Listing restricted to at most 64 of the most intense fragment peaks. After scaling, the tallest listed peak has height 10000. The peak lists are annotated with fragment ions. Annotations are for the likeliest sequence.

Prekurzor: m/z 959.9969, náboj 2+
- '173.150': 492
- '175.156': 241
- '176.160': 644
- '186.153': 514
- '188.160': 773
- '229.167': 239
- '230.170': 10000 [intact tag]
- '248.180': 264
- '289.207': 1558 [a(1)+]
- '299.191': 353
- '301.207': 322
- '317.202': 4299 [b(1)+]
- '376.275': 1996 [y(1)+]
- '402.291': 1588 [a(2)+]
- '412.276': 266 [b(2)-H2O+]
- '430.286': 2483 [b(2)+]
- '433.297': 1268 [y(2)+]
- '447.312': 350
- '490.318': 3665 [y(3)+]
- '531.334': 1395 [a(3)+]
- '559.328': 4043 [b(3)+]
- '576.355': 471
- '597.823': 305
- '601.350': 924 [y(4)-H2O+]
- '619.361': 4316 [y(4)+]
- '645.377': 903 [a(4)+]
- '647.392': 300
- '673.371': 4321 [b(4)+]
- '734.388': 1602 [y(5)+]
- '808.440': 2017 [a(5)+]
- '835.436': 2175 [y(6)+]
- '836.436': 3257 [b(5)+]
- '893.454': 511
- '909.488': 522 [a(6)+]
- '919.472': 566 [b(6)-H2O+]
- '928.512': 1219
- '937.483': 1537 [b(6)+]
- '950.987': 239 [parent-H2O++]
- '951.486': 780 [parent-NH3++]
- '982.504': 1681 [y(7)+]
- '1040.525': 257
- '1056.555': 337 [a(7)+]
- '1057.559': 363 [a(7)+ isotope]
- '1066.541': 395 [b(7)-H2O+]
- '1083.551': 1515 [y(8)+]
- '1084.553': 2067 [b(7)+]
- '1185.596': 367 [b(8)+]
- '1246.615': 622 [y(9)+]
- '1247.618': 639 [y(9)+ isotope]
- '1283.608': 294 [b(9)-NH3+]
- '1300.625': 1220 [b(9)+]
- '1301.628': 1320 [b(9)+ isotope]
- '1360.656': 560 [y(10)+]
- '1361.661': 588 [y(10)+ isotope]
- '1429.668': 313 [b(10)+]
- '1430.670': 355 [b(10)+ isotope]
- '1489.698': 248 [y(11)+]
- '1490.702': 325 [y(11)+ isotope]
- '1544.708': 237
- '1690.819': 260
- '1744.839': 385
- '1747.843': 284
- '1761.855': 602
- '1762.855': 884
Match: [+229.1629]-SLENYTFTDEGGK[+229.1629] - 0.99
Formula: C79[13C]8H133N17[15N]2O29
Matched intensity: 87%
Backbone bonds with an ion: 12 of 12
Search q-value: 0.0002
Taxon: Drosophila melanogaster
Stretches of unproven order: none

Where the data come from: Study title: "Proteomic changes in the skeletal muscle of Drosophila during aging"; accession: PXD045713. This one is from Drosophila melanogaster. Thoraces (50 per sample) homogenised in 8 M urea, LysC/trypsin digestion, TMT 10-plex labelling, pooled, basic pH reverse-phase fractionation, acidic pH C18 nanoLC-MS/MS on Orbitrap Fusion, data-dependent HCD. Experimental condition: run type: fraction series; strain: w1118; material: thorax (skeletal muscle), male; mixed conditions: age 1 week and 8 weeks; fraction: 13. Peptides were generated by digestion with trypsin. Note that the data were acquired on Orbitrap Fusion with HCD fragmentation.